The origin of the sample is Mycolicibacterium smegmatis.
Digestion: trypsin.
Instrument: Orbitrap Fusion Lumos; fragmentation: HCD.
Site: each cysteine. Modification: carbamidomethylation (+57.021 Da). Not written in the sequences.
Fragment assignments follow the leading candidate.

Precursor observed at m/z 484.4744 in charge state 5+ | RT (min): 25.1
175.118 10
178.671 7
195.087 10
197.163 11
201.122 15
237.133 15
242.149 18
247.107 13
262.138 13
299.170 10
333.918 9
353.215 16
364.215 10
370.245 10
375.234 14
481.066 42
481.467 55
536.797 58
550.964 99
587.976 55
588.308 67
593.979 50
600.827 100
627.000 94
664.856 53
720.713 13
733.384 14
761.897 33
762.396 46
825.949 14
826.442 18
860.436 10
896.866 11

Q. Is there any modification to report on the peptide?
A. None to report.

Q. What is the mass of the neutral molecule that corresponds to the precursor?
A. That works out to 2417.336 Da: (m/z − 1.00728) × 5.

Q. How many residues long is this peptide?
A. 22 residues long.

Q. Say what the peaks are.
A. [(175.118, "y1 +R"), (375.234, "y3 +IS"), (536.797, "y9(2+)"), (600.827, "y11(2+) +GA"), (664.856, "y12(2+) +Q"), (733.384, "y13(2+) +H"), (761.897, "y14(2+) +G"), (825.949, "y15(2+) +K"), (550.964, "y15(3+)"), (593.979, "y16(3+) +E"), (627.000, "y17(3+) +V"), (370.245, "b3 +KLQ"), (364.215, "b10(3+)"), (353.215, "b3-NH3"), (481.066, "precursor-NH3(5+)"), (195.087, "internal GH"), (201.122, "internal IS"), (242.149, "internal LQ"), (299.170, "internal QAV"), (762.396, "y14(2+) isotope")]

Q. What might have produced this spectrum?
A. {"KLQAVVEKGHQGAAEMLRPISR": 0.99}

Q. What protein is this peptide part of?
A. Acyl-CoA dehydrogenase (fadE23, I7G5N6), residues 10 to 31.